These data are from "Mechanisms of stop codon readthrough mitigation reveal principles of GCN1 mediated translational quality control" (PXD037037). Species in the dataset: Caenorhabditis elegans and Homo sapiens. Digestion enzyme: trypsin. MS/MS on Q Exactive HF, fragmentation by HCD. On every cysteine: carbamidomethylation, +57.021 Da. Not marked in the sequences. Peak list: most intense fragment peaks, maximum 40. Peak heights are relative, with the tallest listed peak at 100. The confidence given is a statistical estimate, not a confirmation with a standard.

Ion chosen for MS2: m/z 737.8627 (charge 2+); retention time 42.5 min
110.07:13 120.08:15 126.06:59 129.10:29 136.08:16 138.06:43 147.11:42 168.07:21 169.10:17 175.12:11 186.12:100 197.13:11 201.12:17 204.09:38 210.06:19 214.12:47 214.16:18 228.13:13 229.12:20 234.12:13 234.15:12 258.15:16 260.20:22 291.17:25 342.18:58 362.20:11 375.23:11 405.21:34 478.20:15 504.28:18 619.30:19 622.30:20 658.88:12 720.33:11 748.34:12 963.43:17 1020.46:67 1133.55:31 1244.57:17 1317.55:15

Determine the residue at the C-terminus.
That is lysine (K).

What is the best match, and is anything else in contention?
- NVQIGSQEDVGNSK 0.99

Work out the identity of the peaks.
129.10: y1-H2O | 147.11: y1 | 186.12: a2 | 214.12: b2 | 228.13: internal-VQ | 234.15: y2 | 258.15: internal-IGS | 342.18: b3 | 405.21: y4 | 504.28: y5 | 619.30: y6 | 622.30: y12-H2O^2 | 748.34: y7 | 963.43: y9 | 1020.46: y10 | 1133.55: y11 | 1244.57: y12-NH3